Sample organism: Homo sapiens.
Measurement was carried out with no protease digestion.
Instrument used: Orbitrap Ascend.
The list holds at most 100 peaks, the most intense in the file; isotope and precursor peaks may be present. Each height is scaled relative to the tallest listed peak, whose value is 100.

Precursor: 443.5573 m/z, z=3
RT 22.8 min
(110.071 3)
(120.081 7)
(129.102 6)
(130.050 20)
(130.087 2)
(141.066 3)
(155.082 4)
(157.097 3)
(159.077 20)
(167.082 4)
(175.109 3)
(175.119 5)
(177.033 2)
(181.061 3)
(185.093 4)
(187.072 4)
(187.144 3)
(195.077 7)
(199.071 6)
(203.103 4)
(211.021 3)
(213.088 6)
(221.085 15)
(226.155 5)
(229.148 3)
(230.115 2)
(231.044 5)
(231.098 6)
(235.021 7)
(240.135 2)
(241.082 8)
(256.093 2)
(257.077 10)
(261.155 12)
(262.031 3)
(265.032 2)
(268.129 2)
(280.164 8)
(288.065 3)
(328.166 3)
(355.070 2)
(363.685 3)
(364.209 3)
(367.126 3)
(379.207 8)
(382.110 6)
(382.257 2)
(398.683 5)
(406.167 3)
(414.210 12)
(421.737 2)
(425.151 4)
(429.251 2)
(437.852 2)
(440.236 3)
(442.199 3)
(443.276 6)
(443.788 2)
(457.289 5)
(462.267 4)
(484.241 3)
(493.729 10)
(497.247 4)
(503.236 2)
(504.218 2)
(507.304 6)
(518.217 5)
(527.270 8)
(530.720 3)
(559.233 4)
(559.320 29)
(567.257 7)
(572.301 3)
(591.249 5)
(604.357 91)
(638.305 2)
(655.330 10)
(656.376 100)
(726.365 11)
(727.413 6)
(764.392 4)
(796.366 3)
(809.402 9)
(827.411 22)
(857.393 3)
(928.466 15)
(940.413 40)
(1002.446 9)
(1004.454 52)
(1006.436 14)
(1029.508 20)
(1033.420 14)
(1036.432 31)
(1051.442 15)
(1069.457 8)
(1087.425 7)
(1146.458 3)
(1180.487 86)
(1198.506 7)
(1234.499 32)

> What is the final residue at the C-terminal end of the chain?
R (arginine).

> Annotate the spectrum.
y(7) (827.411); y(9) (1029.508); a(2) (159.077); y(8) (928.466); y(7)^2+ (414.210); y(6) (726.365); y(5) (655.330); y(7)-H2O (809.402); y(4) (527.270); y(1) (175.119); b(2) (187.072); y(5)^2+ (328.166); y(3) (440.236); y(6)^2+ (363.685); b(5)-H2O (484.241); Imm-H (110.071); y(5)-NH3 (638.305)

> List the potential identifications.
{"DAITTTAQSHQR": "99%"}

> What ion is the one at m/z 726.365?
m/z 726.365 is y(6): the last 6 residues (AQSHQR), charge 1+.

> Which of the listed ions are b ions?
b2.

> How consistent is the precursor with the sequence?
m/z calculated: 443.5566. Resulting error: +1.5 ppm.